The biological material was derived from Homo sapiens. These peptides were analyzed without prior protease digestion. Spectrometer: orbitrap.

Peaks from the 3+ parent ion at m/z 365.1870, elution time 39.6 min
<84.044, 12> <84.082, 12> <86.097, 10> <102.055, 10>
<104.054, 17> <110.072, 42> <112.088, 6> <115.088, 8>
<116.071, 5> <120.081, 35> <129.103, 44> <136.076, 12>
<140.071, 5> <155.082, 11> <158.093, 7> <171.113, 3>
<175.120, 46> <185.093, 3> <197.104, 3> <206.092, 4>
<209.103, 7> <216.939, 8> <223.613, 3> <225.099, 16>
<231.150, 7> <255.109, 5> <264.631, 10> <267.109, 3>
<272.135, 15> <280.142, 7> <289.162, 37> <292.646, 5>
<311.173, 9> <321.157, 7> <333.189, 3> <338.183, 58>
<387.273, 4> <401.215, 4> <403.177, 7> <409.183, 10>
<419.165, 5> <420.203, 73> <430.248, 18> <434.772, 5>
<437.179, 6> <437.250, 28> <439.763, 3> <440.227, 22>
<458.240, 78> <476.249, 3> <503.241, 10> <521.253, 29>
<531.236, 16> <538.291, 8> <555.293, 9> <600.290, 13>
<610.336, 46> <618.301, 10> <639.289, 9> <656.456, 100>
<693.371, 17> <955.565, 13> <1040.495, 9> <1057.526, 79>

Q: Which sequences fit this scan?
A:
* AAHEFTVYR: 0.99

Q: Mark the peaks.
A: y1 = 175.120 | y2 = 338.183 | y3 = 437.250 | y4 = 538.291 | b3 = 280.142 | b4 = 409.183 | y1-17 = 158.093 | y2-17 = 321.157 | y8-17^2 = 503.241 | b6-18 = 639.289 | a2 = 115.088 | imm(E-18) = 84.044 | imm(E) = 102.055 | imm(H) = 110.072 | imm(R-17) = 112.088 | imm(F) = 120.081 | imm(Y) = 136.076

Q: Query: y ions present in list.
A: y1, y2, y3 and y4.